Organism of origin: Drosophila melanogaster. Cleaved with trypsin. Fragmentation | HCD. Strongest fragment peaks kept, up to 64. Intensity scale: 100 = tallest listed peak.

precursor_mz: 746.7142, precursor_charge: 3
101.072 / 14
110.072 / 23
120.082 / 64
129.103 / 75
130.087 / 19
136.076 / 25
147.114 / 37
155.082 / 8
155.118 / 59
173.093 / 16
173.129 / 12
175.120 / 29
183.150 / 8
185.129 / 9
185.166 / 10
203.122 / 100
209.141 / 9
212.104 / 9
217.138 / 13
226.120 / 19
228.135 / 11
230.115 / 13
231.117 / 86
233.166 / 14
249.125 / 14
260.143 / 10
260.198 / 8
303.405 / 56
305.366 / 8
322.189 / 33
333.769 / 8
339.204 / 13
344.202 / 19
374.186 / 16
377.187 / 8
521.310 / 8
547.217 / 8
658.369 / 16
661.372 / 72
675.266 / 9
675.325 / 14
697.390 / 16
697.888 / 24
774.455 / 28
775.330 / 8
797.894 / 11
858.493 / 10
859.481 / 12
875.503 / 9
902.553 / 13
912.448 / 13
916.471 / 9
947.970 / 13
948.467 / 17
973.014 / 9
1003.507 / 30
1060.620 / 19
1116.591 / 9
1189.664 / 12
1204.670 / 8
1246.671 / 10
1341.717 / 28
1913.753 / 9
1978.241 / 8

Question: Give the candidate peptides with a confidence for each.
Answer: VMIATQEEM(+15.99)ESAKLPLEFR
Confidence: 0.99

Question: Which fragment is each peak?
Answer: 101.072 is imm Q; 120.082 is imm F; 175.120 is y(1); 203.122 is a(2); 226.120 is y(3)++; 231.117 is b(2); 322.189 is y(2); 344.202 is b(3); 661.372 is y(5); 774.455 is y(6); 797.894 is y(13)++; 902.553 is y(7); 912.448 is y(15)++; 947.970 is y(16)++; 948.467 is y(16)++ isotope; 1060.620 is y(9); 1189.664 is y(10)

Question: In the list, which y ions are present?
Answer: y1, y2, y3, y5, y6, y7, y9, y10, y13, y15 and y16.